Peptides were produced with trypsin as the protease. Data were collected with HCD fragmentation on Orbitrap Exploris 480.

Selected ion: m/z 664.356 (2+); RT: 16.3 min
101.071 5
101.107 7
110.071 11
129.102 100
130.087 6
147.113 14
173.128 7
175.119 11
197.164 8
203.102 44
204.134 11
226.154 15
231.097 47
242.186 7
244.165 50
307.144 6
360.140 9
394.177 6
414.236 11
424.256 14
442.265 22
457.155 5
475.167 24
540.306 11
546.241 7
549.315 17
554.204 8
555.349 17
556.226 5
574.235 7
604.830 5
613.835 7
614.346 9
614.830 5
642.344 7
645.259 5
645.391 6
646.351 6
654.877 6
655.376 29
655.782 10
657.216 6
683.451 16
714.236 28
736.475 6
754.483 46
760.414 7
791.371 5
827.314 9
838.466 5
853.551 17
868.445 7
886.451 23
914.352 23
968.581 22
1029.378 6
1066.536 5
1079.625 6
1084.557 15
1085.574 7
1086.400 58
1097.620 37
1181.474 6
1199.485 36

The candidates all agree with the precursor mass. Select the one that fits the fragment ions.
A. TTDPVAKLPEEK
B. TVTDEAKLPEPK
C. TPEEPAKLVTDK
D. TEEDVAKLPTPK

It's D: TEEDVAKLPTPK.

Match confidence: high, 90%
Fragment matches: y1-H2O (129.10) | y2 (244.17) | b2 (231.10) | y7 (754.48) | a2 (203.10) | y10 (1097.62) | b4 (475.17) | b8 (886.45) | y4 (442.27) | y9 (968.58) | y5 (555.35) | y10^2+ (549.32) | y8 (853.55) | y6 (683.45) | b10 (1084.56) | y2-H2O (226.15) | y4-H2O (424.26) | y1 (147.11) | y10-H2O^2+ (540.31) | b3 (360.14) | b5 (574.24) | imm. K (101.11) | a5 (546.24) | y11^2+ (613.84) | b8-H2O (868.45) | y1-NH3 (130.09) | y7-H2O (736.48) | b4-H2O (457.16) | b10-H2O (1066.54) | y11-H2O^2+ (604.83) | b5-H2O (556.23)
Another precursor seems to contribute: KLGDSLGCGCSCGK [z=2] - y2 (204.13) | b2 (242.19) | y3 (307.14) | y4 (394.18) | b4 (414.24) | y6 (554.20) | y7 (657.22) | y8 (714.24) | y10 (914.35) | y11 (1029.38) | y12 (1086.40) | b13 (1181.47) | y13 (1199.49)